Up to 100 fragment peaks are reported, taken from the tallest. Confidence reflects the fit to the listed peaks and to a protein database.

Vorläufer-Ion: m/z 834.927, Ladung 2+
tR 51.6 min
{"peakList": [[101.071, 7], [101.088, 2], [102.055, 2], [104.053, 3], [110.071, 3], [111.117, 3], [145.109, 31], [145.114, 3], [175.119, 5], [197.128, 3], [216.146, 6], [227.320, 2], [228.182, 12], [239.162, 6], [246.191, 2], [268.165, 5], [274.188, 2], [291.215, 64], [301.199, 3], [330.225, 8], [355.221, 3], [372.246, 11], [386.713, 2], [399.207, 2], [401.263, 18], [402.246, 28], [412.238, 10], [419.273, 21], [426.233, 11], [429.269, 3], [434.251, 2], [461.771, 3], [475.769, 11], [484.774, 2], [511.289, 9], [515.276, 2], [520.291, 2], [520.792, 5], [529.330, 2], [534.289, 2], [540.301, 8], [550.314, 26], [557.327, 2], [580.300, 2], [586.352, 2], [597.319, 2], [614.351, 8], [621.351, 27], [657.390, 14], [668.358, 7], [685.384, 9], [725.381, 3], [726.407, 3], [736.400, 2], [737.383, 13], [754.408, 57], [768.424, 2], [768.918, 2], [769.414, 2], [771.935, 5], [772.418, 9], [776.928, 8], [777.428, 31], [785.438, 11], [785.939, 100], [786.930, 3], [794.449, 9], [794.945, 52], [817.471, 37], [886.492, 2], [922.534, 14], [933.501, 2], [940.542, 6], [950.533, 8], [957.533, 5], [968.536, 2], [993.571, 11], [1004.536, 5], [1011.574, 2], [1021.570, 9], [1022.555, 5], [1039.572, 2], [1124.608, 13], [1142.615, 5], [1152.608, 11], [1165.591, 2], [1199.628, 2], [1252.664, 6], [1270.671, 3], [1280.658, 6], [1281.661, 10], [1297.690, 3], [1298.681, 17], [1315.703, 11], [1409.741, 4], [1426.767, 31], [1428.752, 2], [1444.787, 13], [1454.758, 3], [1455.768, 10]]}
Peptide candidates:
1) (+144.10)-ARGQGAS(+79.97)PVAMQK(+144.10) (very high)
Calculated monoisotopic mass: 1667.8422 Da
Intensity explained: 61%
Cleavages seen: 11 of 12
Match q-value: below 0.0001
From protein: Vinculin (Vcl, Q64727)
Protein positions: 340-352
Peak labels:
imm. Q: 101.071
imm. M: 104.053
whole tag: 145.109
PV internal: 197.128
b1: 216.146
PVA internal: 268.165
y1-NH3: 274.188
y1: 291.215
b2-NH3: 355.221
b2: 372.246
RGQG internal: 399.207
y2-H2O: 401.263
y2-NH3: 402.246
b3-NH3: 412.238
y2: 419.273
b8-H3PO4^2+: 426.233
b3: 429.269
b9-H3PO4^2+: 475.769
b10-H3PO4^2+: 511.289
a4: 529.330
b4-NH3: 540.301
y3: 550.314
b4: 557.327
a5: 586.352
b5-NH3: 597.319
b5: 614.351
y4: 621.351
a6: 657.390
b6-NH3: 668.358
b6: 685.384
b7-H3PO4: 754.408
precursor-H3PO4^2+: 785.939
y6: 817.471
y7-H3PO4: 886.492
b9-H3PO4: 950.533
y8-H3PO4: 957.533
b10-H3PO4: 1021.570
y10-H3PO4: 1142.615
b11-H3PO4: 1152.608
y11-H3PO4: 1199.628
b12-H3PO4: 1280.658
b12-H3PO4 isotope: 1281.661

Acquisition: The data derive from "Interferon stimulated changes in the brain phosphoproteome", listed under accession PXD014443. Sample species: Mus musculus. Sample conditions: material: primary astrocytes; extract: singly phosphorylated peptides; fraction: 2. The sample was digested using trypsin. The instrument in this experiment was Q Exactive.